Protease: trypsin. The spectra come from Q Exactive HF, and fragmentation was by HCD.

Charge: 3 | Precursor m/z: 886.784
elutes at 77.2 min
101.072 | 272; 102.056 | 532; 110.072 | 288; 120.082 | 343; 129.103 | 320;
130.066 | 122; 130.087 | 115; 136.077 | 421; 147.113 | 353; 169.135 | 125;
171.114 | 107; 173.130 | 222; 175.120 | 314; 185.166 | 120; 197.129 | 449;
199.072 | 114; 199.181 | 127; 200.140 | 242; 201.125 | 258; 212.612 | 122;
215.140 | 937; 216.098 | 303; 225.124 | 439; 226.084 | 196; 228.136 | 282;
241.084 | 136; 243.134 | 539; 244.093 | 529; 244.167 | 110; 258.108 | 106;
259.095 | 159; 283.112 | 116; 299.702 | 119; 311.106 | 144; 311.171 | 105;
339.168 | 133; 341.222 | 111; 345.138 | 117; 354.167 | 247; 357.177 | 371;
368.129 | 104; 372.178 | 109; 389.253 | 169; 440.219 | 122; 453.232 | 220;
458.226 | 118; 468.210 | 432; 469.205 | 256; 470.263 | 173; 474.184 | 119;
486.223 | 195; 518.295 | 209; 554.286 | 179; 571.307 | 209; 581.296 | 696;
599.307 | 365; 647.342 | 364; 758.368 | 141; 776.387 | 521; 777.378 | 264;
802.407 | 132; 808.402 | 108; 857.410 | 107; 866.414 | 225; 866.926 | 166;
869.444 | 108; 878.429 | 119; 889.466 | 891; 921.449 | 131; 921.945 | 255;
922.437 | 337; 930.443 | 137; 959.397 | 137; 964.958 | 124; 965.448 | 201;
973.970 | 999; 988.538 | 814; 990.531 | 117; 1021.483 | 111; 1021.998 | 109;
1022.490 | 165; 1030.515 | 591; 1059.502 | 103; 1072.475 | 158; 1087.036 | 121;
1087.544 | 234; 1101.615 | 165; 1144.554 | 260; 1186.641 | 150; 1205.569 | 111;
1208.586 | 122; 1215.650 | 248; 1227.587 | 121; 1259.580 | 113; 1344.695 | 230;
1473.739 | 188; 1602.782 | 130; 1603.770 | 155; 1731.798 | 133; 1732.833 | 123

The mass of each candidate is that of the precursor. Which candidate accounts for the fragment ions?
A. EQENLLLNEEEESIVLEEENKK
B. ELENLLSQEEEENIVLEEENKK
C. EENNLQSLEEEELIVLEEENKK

Best fit: B

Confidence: 90%
Fragment ions: 973.970 y16++, 215.140 a2, 889.466 y7, 988.538 y8, 581.296 b5-H2O, 1030.515 y17++, 243.134 b2, 102.056 a1, 244.093 internal EN, 776.387 y6, 225.124 b2-H2O, 468.210 b4-H2O, 357.177 internal LEN, 599.307 b5, 647.342 y5, 147.113 y1, 129.103 y1-H2O, 216.098 internal SQ, 228.136 internal NL, 101.072 Q immonium, 201.125 internal LS, 921.945 y15-NH3++, 1215.650 y10, 354.167 b3-H2O, 200.140 internal NL-CO, 1087.544 y18++ isotope, 1344.695 y11, 866.414 y14++, 173.130 internal LS-CO, 518.295 y4, 571.307 a5, 965.448 y16-NH3++, 226.084 internal EN-H2O, 486.223 b4, 1473.739 y12, 470.263 internal LENL, 389.253 y3, 1101.615 y9, 259.095 internal EE, 758.368 y6-H2O, 930.443 y15++, 241.084 internal EE-H2O, 1731.798 y14, 339.168 internal LEN-H2O, 921.449 y15-H2O++, 1602.782 y13, 964.958 y16-H2O++, 1208.586 y20++, 1087.036 y18++, 474.184 internal SQEE, 458.226 a4, 130.087 y1-NH3, 1021.483 y17-H2O++, 341.222 internal NLL, 372.178 b3, 1021.998 y17-NH3++, 857.410 y14-H2O++, 258.108 internal QE